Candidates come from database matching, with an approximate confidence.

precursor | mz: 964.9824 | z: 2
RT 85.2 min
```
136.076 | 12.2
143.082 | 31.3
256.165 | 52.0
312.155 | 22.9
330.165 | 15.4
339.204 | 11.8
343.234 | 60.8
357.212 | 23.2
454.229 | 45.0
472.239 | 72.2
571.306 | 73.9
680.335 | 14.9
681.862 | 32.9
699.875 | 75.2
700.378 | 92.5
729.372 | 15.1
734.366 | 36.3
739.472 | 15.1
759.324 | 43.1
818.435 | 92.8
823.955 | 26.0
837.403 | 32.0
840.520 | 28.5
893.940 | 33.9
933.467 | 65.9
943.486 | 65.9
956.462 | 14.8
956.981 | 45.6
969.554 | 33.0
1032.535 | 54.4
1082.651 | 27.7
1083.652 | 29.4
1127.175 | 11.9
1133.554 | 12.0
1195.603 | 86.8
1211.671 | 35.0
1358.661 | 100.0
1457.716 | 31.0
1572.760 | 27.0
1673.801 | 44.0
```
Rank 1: [Carbamyl]-VITDVYYVDGTEVERK
ID confidence: 99%
Alternatives: none found
Chemical formula: C85H133N21O30
Calculated monoisotopic mass: 1927.9527 Da
Precursor error: -1.3 ppm
Intensity explained: 60%
Bond coverage: 9 of 15
Protein: TP53-binding protein 1 (TP53BP1, Q12888)
Species: Homo sapiens
Ions assigned: {"imm. Y": 136.076, "b1": 143.082, "b2": 256.165, "internal ITD-H2O": 312.155, "internal ITD": 330.165, "b3-H2O": 339.204, "b3": 357.212, "b4-H2O": 454.229, "b4": 472.239, "b5": 571.306, "y12²⁺": 729.372, "b6": 734.366, "y7": 818.435, "y14²⁺": 837.403, "y15²⁺": 893.940, "y8": 933.467, "p-NH3²⁺": 956.462, "y9": 1032.535, "y10": 1195.603, "y11": 1358.661, "y12": 1457.716, "y13": 1572.760, "y14": 1673.801}

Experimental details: The biological source of the sample is Homo sapiens. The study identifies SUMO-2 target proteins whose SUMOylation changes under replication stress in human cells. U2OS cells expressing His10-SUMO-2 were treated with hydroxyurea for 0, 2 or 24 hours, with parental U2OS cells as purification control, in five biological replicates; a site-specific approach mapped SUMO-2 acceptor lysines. Recorded for this sample: strain: U2OS; treatment: hydroxyurea; time: 24 h; extract: His10-SUMO-2 conjugate purification (denaturing). Protease for the digest: trypsin. Fragmented by HCD.